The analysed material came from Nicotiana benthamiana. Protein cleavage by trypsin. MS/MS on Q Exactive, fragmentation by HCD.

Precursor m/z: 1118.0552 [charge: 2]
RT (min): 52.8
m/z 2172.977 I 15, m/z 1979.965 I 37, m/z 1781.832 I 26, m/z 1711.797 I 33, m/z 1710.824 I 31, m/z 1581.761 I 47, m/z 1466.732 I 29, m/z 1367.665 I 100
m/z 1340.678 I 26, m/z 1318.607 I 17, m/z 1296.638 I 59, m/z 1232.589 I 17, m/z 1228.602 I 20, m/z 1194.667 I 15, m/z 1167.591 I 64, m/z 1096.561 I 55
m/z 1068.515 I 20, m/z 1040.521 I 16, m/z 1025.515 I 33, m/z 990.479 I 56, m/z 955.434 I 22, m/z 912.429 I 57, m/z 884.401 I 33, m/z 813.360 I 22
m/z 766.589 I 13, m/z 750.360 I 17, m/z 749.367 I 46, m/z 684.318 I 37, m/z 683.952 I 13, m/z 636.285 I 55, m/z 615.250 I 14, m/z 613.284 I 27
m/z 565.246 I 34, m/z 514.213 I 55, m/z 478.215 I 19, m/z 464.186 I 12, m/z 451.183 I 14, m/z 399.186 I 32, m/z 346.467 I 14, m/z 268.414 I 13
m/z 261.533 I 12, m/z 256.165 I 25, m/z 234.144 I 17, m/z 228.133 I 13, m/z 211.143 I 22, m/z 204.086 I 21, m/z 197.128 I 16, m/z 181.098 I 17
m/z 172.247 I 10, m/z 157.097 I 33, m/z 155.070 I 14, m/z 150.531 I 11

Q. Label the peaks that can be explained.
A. 234.144 [y2 +SK]; 478.215 [y4 +DE]; 565.246 [y5 +S]; 636.285 [y6 +A]; 749.367 [y7 +L]; 912.429 [y8 +Y]; 1025.515 [y9 +L]; 1096.561 [y10 +A]; 1167.591 [y11 +A]; 1296.638 [y12 +E]; 1367.665 [y13 +A]; 1466.732 [y14 +V]; 1581.761 [y15 +D]; 1710.824 [y16 +E]; 1781.832 [y17 +A]; 1979.965 [y19 +PT]; 990.479 [y19^2]; 157.097 [b2 +GV]; 256.165 [b3 +V]; 1068.515 [b11]; 1040.521 [a11]; 197.128 [int. VP]; 399.186 [int. PTAE]; 514.213 [int. PTAED]; 613.284 [int. PTAEDV]

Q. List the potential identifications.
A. GVVPTAEDVAEAALYLASDESK (firm)

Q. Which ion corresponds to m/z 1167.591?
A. What appears at m/z 1167.591 is y11, namely the last 11 residues (AALYLASDESK), charge 1+.

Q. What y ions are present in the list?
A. y2, y4, y5, y6, y7, y8, y9, y10, y11, y12, y13, y14, y15, y16, y17 and y19.

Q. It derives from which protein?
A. Secoisolariciresinol dehydrogenase-like (LOC104219566, A0A1U7W1Q3, Nicotiana sylvestris), residues 227 to 248; number of other genes with the same peptide: 2.